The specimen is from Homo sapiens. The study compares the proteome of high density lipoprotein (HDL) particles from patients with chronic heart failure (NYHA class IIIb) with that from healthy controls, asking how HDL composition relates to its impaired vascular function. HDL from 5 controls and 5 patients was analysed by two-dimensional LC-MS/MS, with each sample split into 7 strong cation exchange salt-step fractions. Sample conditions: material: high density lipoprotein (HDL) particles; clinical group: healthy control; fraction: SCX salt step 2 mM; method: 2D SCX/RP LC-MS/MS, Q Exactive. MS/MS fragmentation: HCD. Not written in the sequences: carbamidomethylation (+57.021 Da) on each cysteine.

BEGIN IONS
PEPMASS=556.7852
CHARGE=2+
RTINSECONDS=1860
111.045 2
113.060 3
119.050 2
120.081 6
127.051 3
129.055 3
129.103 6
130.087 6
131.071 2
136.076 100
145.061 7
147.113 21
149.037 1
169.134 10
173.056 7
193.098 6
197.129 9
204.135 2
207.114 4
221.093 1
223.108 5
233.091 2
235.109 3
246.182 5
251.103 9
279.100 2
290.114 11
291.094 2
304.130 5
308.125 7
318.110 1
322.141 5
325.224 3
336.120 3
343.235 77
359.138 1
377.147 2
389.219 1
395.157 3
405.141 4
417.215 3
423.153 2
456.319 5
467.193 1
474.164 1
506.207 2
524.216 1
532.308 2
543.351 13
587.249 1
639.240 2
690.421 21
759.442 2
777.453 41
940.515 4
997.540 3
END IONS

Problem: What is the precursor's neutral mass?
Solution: The expression (m/z − 1.00728) × 2 evaluates to 1111.556 Da.

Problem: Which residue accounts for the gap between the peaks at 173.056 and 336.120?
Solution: Gap: 163.064 | Match: tyrosine (Y) | Residue mass: 163.063

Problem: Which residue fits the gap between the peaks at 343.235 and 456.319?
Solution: Taking the difference yields 113.084, in agreement with leucine or isoleucine (L/I), residue mass 113.084.

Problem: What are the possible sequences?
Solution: N(+0.98)GYSFSIPVK
Match confidence: confident
Lower-ranked matches: nothing close

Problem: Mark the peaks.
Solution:
y1	147.113
y2	246.182
y3	343.235
y4	456.319
y5	543.351
y6	690.421
y7	777.453
y8	940.515
y9	997.540
b2	173.056
b3	336.120
b4	423.153
y1-H2O	129.103
y1-NH3	130.087
y3-H2O	325.224
y7-H2O	759.442
b3-H2O	318.110
b4-H2O	405.141
b6-H2O	639.240
a2	145.061
a3	308.125
a4	395.157
int PV-CO	169.134
int GY-CO	193.098
int PV	197.129
int SF-CO	207.114
int GY	221.093
int YS-CO	223.108
int YS-H2O	233.091
int SF	235.109
int YS	251.103
int SFS-H2O	304.130
int SFS	322.141
imm F	120.081
imm Y	136.076

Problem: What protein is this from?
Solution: Apolipoprotein B-100 (APOB, P04114), residues 3715 to 3724.

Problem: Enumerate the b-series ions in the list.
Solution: b2, b3 and b4.